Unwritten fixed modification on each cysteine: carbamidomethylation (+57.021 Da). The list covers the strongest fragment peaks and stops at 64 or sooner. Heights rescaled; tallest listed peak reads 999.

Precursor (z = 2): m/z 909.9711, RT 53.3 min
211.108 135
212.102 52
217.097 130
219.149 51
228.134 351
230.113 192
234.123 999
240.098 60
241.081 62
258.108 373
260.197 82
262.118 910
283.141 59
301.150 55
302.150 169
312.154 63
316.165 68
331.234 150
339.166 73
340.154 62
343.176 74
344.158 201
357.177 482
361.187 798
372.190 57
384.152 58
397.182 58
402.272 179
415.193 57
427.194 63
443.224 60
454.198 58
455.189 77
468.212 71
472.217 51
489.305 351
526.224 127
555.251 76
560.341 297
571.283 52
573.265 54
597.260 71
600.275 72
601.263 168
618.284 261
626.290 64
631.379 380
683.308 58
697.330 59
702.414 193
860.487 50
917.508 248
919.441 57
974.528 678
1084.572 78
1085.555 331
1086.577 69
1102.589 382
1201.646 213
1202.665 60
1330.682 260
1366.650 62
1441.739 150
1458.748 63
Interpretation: NFVQEVQGGSAAAASAALK
ID confidence: very high
Mods: none | Formula: C78H127N23O27 | Precursor error: +0.3 ppm | Explained intensity: 81% | Bonds covered: 15 of 18 | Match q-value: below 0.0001 | From protein: Uncharacterized protein (LMXM_13_1360, E9APG0) | Protein positions: 539-557
Peak assignments:
212.10 → SAA-H2O internal
228.13 → VQ internal
230.11 → SAA internal
234.12 → a2
240.10 → QE-H2O internal
258.11 → QE internal
260.20 → y2
262.12 → b2
301.15 → SAAA internal
331.23 → y3
339.17 → VQE-H2O internal
343.18 → b3-H2O
344.16 → b3-NH3
357.18 → VQE internal
361.19 → b3
402.27 → y4
472.22 → b4-NH3
489.31 → y5
560.34 → y6
600.28 → b5-H2O
601.26 → b5-NH3
618.28 → b5
631.38 → y7
702.41 → y8
860.49 → y10
917.51 → y11
974.53 → y12
1084.57 → y13-H2O
1085.56 → y13-NH3
1102.59 → y13
1201.65 → y14
1330.68 → y15
1441.74 → y16-NH3
1458.75 → y16

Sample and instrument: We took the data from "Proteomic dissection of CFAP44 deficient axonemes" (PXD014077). The sample was taken from Leishmania mexicana MHOM/GT/2001/U1103. Recorded for this sample: strain: MHOM/GT/2001/U1103 Cas9 T7; material: flagellar skeletons (axonemes) of promastigotes; genotype: parental (Cas9 T7); extract: detergent- and salt-insoluble flagellar skeleton fraction. Digest: trypsin. Precursors were fragmented using HCD; instrument: Q Exactive.